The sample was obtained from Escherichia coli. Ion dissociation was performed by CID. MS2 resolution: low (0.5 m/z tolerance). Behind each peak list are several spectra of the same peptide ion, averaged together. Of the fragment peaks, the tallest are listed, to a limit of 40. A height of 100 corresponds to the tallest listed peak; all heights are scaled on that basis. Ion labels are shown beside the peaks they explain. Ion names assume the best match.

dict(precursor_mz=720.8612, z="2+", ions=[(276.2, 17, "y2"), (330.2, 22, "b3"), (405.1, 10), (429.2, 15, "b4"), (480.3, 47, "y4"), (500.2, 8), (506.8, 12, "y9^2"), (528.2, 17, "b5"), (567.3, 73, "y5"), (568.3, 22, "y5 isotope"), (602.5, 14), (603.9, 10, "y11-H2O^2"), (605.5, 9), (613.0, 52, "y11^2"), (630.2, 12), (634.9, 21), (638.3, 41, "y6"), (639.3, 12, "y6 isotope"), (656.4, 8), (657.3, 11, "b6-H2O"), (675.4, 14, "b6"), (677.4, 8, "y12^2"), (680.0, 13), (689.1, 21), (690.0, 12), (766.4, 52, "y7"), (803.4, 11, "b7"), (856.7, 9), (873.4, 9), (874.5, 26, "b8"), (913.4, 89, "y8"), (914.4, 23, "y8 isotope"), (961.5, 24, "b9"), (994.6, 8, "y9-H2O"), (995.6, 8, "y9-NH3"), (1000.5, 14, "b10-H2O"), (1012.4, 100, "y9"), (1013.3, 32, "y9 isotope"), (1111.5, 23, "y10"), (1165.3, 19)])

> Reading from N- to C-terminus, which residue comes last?
Arginine, written R.

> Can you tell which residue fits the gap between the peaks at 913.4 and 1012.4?
The interval measures 99.0 and matches valine (V), residue mass 99.1.

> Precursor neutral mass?
1439.708 Da. Working: subtract the proton mass 1.00728 from the m/z, then multiply by 2.

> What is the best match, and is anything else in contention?
SELVVM(ox)QASGFTR
How sure: 99%

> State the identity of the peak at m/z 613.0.
Assignment for m/z 613.0: y11^2, i.e. the last 11 residues (LVVMQASGFTR), charge 2+.